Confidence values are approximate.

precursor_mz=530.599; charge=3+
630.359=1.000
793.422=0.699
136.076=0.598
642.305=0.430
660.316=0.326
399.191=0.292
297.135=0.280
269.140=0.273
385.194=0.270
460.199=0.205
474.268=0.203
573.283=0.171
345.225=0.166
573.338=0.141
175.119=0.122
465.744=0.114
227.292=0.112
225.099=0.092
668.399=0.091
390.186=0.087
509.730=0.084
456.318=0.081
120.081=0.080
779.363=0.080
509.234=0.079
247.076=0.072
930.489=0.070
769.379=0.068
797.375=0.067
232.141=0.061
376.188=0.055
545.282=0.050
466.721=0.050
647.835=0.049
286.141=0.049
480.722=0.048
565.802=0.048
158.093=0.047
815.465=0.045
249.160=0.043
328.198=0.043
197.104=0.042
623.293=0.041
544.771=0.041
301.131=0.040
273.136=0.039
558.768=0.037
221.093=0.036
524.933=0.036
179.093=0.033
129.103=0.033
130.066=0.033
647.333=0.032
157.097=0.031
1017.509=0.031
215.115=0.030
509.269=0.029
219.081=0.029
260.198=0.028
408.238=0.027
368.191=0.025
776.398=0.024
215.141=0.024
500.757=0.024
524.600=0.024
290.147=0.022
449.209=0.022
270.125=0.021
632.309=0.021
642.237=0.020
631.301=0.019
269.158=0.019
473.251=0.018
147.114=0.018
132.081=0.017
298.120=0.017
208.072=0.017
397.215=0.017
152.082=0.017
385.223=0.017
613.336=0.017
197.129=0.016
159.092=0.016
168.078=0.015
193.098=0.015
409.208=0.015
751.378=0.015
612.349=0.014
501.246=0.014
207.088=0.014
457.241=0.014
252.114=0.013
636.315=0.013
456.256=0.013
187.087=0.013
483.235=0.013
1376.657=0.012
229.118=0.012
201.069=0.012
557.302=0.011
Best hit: no confident match

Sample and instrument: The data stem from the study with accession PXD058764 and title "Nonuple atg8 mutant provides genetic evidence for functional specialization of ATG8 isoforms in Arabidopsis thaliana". The sample comes from Arabidopsis thaliana. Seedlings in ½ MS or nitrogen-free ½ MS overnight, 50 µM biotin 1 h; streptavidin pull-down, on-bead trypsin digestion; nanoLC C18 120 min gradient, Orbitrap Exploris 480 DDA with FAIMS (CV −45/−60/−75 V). Proteolysis was carried out with trypsin. Instrument: Orbitrap Exploris 480; fragmentation: HCD.